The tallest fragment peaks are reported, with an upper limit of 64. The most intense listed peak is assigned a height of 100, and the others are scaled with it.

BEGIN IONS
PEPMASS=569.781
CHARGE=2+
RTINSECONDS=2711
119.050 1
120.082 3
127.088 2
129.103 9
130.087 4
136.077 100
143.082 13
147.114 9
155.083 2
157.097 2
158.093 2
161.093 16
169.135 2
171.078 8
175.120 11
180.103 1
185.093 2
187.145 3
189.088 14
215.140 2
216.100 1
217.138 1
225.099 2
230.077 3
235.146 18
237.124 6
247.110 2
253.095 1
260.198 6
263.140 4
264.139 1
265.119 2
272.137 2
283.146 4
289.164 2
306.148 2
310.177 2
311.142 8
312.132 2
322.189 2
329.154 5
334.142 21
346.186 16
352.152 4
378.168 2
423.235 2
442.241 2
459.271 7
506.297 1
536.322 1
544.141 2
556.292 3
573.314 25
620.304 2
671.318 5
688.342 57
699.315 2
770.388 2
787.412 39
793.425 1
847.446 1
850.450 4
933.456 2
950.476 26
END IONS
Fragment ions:
m/z 175.120: y1
m/z 289.164: y2
m/z 346.186: y3
m/z 459.271: y4
m/z 573.314: y5
m/z 688.342: y6
m/z 787.412: y7
m/z 950.476: y8
m/z 189.088: b2
m/z 352.152: b3
m/z 158.093: y1-NH3
m/z 272.137: y2-NH3
m/z 442.241: y4-NH3
m/z 556.292: y5-NH3
m/z 671.318: y6-NH3
m/z 770.388: y7-NH3
m/z 933.456: y8-NH3
m/z 171.078: b2-H2O
m/z 334.142: b3-H2O
m/z 161.093: a2
m/z 230.077: internal-DN
m/z 235.146: internal-YV-CO
m/z 237.124: internal-TY-CO
m/z 247.110: internal-TY-H2O
m/z 263.140: internal-YV
m/z 265.119: internal-TY
m/z 378.168: internal-YVD
m/z 136.077: imm Y
Proposed peptides:
#1 STYVDNIGNR: 99%
Modified residues: none
Formula: C47H75N15O18
Monoisotopic mass: 1137.5415 Da
Bond coverage: 8 of 9
Protein's organism: Bombyx mori
Neutral mass: 1137.547 Da
Specificity: one end was not made by the enzyme
Stretches of unproven order: S1-T2

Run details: Source species: Bombyx mori. Sample details: material: whole animal; time: egg, freshly laid (white); stage: egg. Enzymatic digestion was performed using trypsin. Fragmentation: HCD; instrument: Orbitrap Exploris 480.